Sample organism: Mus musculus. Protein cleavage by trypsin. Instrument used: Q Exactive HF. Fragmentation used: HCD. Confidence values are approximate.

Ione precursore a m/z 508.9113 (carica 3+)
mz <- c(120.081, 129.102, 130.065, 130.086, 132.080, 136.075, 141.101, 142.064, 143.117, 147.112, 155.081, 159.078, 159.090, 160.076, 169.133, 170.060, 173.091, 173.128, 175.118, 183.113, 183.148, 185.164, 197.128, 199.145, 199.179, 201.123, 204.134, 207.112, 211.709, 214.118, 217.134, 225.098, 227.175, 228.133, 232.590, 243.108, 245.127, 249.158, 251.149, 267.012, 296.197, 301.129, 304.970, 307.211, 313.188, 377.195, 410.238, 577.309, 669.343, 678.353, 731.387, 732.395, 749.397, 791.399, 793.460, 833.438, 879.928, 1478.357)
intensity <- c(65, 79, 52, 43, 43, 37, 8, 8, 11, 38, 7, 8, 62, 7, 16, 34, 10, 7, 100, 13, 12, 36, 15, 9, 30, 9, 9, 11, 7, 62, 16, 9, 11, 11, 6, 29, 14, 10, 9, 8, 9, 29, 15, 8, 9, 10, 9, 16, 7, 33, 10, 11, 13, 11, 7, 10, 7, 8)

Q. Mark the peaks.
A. y1 +R 175.118, y3 +MA 377.195, y5 +SI 577.309, y6 +T 678.353, y7 +A 749.397, b2 +YH 301.129, y7-H2O 731.387, b2-H2O++ 142.064, immonium Y 136.075

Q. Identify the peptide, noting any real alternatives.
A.
- YHTM[Oxidation]QVATSIMAR (confidence 99%)

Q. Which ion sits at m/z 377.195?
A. Peak m/z 377.195 -> y3: the last 3 residues (MAR), charge 1+.

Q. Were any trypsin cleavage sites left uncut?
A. It has none.